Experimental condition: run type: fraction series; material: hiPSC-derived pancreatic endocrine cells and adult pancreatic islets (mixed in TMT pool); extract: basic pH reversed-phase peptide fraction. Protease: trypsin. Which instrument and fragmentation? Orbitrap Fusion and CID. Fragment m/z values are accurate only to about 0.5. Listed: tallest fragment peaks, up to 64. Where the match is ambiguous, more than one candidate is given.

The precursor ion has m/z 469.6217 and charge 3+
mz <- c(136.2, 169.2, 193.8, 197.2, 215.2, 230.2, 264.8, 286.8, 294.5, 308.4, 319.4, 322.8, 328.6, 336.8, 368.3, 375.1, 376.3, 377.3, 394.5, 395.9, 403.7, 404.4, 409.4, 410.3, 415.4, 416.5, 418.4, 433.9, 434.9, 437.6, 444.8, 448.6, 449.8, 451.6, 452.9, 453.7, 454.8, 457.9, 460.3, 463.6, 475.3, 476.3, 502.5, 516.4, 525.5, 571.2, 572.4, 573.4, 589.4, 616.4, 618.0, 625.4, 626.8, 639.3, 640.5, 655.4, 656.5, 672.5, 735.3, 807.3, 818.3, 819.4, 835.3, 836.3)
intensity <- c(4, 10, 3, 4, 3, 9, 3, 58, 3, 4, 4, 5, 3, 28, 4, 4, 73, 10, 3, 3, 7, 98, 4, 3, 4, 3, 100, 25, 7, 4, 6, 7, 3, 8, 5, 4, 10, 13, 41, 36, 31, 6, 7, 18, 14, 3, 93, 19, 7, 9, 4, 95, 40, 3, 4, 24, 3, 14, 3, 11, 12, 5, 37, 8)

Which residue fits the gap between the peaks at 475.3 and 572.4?
They sit 97.1 apart, and that matches proline (P) (residue mass 97.1).

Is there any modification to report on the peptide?
Yes. Modification list: a TMT 6/10/11-plex tag on the N-terminus and a TMT 6/10/11-plex tag on K9.

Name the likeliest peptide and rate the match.
[+229.1629]-RAASGYPVK[+229.1629] [99%]

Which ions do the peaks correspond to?
286.8: y(3)++
336.8: b(5)++
368.3: y(4)++
376.3: y(1)+
377.3: y(1)+ isotope
418.4: b(6)++
457.9: b(7)-H2O++
463.6: p-H2O+++
475.3: y(2)+
476.3: y(2)+ isotope
516.4: b(8)++
572.4: y(3)+
573.4: y(3)+ isotope
655.4: b(5)-NH3+
656.5: b(5)-NH3+ isotope
672.5: b(5)+
835.3: b(6)+
836.3: b(6)+ isotope

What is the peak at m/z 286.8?
You are looking at y(3)++ at m/z 286.8, which corresponds to the last 3 residues (PVK), charge 2+.